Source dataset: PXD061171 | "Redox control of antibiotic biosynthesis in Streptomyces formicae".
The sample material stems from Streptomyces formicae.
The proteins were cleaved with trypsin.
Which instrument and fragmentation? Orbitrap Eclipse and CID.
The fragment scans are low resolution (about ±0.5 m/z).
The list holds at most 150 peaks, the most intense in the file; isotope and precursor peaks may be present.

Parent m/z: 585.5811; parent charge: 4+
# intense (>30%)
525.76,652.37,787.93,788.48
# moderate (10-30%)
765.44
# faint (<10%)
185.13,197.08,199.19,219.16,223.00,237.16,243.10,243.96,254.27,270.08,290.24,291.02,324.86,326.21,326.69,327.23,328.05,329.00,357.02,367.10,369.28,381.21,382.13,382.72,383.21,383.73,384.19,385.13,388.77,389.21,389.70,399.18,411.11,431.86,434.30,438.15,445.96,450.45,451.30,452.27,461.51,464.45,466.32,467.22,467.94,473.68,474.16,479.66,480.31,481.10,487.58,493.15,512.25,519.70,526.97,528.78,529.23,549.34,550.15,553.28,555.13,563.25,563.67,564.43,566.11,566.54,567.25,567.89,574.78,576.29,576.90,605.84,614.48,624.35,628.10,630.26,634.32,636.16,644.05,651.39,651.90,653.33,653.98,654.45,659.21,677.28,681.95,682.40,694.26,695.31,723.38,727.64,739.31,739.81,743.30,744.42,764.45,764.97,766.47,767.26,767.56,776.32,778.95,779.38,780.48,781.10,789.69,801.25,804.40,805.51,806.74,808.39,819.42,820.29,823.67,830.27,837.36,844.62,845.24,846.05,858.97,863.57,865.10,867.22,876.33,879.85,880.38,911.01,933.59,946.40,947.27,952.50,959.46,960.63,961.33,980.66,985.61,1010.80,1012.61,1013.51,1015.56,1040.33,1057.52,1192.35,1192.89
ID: (tmtpro)-EFALPDDVQALAVAVLAHR (90%)
Mods: a TMTpro tag on the N-terminus
Formula: C100[13C]7H172N26[15N]2O30
Error: -0.7 ppm
Explained intensity: 66%
Bond coverage: 3 of 18
From protein: MoxR-like ATPase (KY5_2074, A0A291Q658)
Protein positions: 273-291
Measured neutral mass: 2338.295 Da
Residues the ladder does not order: E1-A3, P5-L16, A17-R19
Peak assignments:
mz,ion
326.69,b3^2
383.21,y3
525.76,y15^3
563.67,y16^3
651.39,b9-H2O^2
652.37,b3
653.33,b3 13C
765.44,y7 or b4
787.93,y15^2 or b12^2